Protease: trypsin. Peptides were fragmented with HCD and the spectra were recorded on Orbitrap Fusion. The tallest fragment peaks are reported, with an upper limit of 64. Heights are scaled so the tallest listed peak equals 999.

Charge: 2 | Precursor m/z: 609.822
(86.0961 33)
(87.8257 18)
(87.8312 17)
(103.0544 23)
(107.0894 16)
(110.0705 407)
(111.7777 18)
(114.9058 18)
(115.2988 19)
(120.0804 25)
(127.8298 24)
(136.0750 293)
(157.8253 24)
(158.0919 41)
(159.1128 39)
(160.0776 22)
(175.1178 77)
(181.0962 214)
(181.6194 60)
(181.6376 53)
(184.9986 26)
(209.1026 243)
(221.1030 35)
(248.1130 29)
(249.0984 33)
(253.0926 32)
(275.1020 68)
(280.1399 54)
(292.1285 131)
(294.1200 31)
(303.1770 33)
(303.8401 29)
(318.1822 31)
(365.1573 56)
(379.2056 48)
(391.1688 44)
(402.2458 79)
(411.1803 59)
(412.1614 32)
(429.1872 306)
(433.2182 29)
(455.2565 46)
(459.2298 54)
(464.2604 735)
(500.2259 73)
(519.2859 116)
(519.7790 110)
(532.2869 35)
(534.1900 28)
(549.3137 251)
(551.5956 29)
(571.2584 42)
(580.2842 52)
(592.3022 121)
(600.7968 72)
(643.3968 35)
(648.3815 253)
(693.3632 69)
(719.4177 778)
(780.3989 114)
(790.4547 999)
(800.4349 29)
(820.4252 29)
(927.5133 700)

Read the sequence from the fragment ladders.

The precursor, m/z 609.822 with charge state 2+, has neutral mass 1217.629 Da.

For the y series, read from the C-terminus and start from water plus a proton (19.018):
y1 175.1178: +156.1000 = R
y(n) 303.1770: +128.0592 = a gap that fits Q, or A + G (order open)
y(n) 402.2458: +99.0688 = V
y(n) 549.3137: +147.0679 = F
y(n) 648.3815: +99.0678 = V
y(n) 719.4177: +71.0362 = A
y(n) 790.4547: +71.0370 = A
y(n) 927.5133: +137.0586 = H
Last y ion to whole peptide (MH+): 291.12 = a gap that fits Q + Y (order open)

b ladder (N-terminus first), start = proton (1.007):
b2 292.1285: +291.1212 = a gap that fits Q + Y (order open)
b3 429.1872: +137.0587 = H
b4 500.2259: +71.0387 = A
b5 571.2584: +71.0325 = A

What the steps support is (291.1212 Da)HAAVFV(128.0592 Da)R; they leave the rest open.

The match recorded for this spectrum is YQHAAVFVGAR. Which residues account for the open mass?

291.1212: YQ, 291.122 by calculation
128.0592: GA, 128.059 by calculation
Calculated mass 1217.631 Da; observed 1217.629 Da.

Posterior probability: 99%
Fragment matches:
110.0705,imm(H)
120.0804,imm(F)
136.0750,imm(Y)
158.0919,y1-NH3
175.1178,y1
209.1026,int HA
275.1020,b2-NH3
280.1399,int HAA
292.1285,b2
303.1770,y3
318.1822,int AVF
379.2056,int HAAV
402.2458,y4
411.1803,b3-H2O
412.1614,b3-NH3
429.1872,b3
464.2604,y9 2+
500.2259,b4
519.7790,y10-NH3 2+
532.2869,y5-NH3
549.3137,y5
571.2584,b5
648.3815,y6
719.4177,y7
790.4547,y8
927.5133,y9